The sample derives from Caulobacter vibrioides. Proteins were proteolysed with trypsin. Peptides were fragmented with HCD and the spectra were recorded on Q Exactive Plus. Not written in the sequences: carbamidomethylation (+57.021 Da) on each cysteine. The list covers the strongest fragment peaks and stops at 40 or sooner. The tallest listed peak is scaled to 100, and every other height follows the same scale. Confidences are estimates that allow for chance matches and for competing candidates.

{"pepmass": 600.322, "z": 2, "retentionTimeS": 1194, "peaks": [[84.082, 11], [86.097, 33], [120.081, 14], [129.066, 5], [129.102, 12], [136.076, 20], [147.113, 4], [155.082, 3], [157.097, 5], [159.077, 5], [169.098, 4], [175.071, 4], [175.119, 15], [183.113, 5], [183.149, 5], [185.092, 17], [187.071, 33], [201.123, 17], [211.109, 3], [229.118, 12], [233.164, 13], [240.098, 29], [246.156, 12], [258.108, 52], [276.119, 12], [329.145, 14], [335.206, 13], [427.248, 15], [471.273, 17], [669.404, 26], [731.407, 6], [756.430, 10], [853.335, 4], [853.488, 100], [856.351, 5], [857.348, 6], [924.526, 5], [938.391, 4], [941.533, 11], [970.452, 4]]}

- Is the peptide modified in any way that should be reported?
  None.

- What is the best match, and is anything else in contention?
  SSTAPSPAQVVR
Reliability: high

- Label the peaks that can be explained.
  y_1 at 175.119, y_6 at 669.404, y_6 2+ at 335.206, y_7 at 756.430, y_8 at 853.488, y_8 2+ at 427.248, y_9 at 924.526, b_2 at 175.071, b_3 at 276.119, b_3-H2O at 258.108, b_4-H2O at 329.145, int PS-CO at 157.097, int AP at 169.098, int PS at 185.092

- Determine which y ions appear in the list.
  y1, y6, y7, y8 and y9.